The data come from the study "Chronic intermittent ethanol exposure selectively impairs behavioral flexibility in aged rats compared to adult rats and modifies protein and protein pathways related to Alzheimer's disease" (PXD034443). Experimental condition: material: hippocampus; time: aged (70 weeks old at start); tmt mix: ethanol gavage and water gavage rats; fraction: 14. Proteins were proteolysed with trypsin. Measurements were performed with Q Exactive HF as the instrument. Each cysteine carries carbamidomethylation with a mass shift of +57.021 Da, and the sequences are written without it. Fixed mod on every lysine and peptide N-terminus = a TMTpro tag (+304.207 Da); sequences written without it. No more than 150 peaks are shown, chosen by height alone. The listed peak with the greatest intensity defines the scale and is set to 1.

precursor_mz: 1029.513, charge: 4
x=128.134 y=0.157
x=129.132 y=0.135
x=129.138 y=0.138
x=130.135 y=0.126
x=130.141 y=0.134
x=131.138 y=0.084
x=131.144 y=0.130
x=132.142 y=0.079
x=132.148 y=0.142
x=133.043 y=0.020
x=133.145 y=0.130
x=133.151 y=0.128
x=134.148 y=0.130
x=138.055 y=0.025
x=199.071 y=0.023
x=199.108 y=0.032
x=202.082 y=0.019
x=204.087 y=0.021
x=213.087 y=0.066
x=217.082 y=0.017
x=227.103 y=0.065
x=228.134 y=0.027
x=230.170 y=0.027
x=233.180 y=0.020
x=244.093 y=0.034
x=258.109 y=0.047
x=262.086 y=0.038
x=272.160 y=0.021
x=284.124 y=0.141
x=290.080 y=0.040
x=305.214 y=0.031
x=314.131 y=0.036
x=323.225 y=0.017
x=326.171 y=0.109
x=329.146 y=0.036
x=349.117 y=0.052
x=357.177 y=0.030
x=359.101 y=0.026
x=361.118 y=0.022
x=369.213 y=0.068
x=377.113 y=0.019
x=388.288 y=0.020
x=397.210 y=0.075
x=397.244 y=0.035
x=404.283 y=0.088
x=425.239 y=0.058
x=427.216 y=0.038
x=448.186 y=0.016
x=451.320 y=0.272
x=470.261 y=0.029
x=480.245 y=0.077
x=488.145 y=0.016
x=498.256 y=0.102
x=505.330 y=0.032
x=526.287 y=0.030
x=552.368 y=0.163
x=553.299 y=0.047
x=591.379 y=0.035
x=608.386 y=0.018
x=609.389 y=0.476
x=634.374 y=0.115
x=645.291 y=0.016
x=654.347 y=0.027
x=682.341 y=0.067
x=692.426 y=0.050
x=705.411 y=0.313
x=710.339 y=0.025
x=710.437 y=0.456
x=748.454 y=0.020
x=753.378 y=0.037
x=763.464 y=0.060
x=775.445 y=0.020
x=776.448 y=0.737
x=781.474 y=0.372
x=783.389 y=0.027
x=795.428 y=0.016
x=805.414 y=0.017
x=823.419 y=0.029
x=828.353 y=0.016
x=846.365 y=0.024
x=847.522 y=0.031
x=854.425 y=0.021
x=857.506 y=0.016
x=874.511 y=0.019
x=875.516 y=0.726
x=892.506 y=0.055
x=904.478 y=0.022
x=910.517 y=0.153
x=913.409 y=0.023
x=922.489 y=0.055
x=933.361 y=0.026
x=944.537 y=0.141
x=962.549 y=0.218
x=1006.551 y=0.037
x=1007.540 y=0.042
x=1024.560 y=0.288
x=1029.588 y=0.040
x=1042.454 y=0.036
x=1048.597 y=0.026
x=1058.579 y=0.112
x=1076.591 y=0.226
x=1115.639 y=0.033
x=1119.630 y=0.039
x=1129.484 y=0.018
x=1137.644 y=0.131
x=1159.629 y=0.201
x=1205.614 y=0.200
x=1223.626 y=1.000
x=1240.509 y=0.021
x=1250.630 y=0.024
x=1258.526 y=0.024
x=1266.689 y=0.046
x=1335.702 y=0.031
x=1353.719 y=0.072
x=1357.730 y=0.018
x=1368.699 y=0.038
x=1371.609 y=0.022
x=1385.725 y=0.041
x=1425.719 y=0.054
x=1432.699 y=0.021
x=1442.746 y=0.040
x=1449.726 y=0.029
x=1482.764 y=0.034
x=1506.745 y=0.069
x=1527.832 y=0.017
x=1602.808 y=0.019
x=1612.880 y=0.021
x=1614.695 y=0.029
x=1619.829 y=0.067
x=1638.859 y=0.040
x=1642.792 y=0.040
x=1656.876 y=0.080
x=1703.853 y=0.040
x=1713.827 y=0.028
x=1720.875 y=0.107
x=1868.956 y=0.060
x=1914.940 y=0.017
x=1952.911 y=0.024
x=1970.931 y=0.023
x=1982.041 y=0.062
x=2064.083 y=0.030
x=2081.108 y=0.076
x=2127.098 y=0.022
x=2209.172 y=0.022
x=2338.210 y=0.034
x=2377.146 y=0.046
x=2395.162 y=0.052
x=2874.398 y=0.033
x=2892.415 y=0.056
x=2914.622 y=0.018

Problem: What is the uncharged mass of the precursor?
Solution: By the relation M = (m/z − 1.00728) × 4, M is 4114.023 Da.

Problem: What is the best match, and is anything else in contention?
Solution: VTEAAVSNM[Oxidation]PEGLTPDLVQEACESELNEATGTK 99%

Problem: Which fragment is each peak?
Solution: 451.320 y1 | 552.368 y2 | 609.389 y3 | 710.437 y4 | 781.474 y5 | 910.517 y6 | 1024.560 y7 | 1137.644 y8 | 1266.689 y9 | 1353.719 y10 | 1482.764 y11 | 1642.792 y12 | 1713.827 y13 | 1970.931 y15 | 2395.162 y19 | 2892.415 y24 | 404.283 b1 | 505.330 b2 | 634.374 b3 | 705.411 b4 | 776.448 b5 | 875.516 b6 | 962.549 b7 | 1076.591 b8 | 1223.626 b9 | 1449.726 b11 | 1506.745 b12 | 1619.829 b13 | 1720.875 b14 | 591.379 y3-H2O | 692.426 y4-H2O | 763.464 y5-H2O | 892.506 y6-H2O | 1006.551 y7-H2O | 1007.540 y7-NH3 | 1119.630 y8-H2O | 1335.702 y10-H2O | 1952.911 y15-H2O | 2377.146 y19-H2O | 2874.398 y24-H2O | 857.506 b6-H2O | 944.537 b7-H2O | 1058.579 b8-H2O | 1159.629 b9-CH4SO | 1205.614 b9-H2O | 1385.725 b11-CH4SO | 1432.699 b11-NH3 | 1442.746 b12-CH4SO | 1602.808 b13-NH3 | 1656.876 b14-CH4SO | 1703.853 b14-NH3 | 1868.956 b16-CH4SO | 1914.940 b16-H2O | 1982.041 b17-CH4SO | 2081.108 b18-CH4SO | 2127.098 b18-H2O | 2209.172 b19-CH4SO | 2338.210 b20-CH4SO | 748.454 a5 | 847.522 a6 | 1048.597 a8 | 199.071 ES-H2O internal | 199.108 TP internal | 202.082 SN internal | 213.087 PD internal | 217.082 ES internal | 227.103 PE internal | 228.134 VQ internal | 244.093 NE internal | 258.109 QE internal | 262.086 NM[Oxidation] internal | 272.160 GLT internal | 284.124 PEG internal | 290.080 CE internal | 326.171 PDL internal | 329.146 QEA internal | 349.117 SNM[Oxidation] internal | 357.177 VQE internal | 359.101 CES-H2O internal | 361.118 EAC internal | 369.213 GLTP internal | 377.113 CES internal | 397.210 PEGL internal | 425.239 PDLV internal | 427.216 LTPD internal | 448.186 VSNM[Oxidation] internal | 470.261 LVQE internal | 498.256 PEGLT internal | 553.299 PDLVQ internal | 682.341 PDLVQE internal | 133.043 Imm-C(cam) | 305.214 cleaved tag | 128.134 tag reporter | 129.132 tag reporter | 129.138 tag reporter | 130.135 tag reporter | 130.141 tag reporter | 131.138 tag reporter | 131.144 tag reporter | 132.142 tag reporter | 132.148 tag reporter | 133.145 tag reporter | 133.151 tag reporter | 134.148 tag reporter

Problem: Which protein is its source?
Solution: Reticulon-4 (Rtn4, Q9JK11), residues 515 to 547.

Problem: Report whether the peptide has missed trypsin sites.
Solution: No.

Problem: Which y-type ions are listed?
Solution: y1, y2, y3, y4, y5, y6, y7, y8, y9, y10, y11, y12, y13, y15, y19 and y24.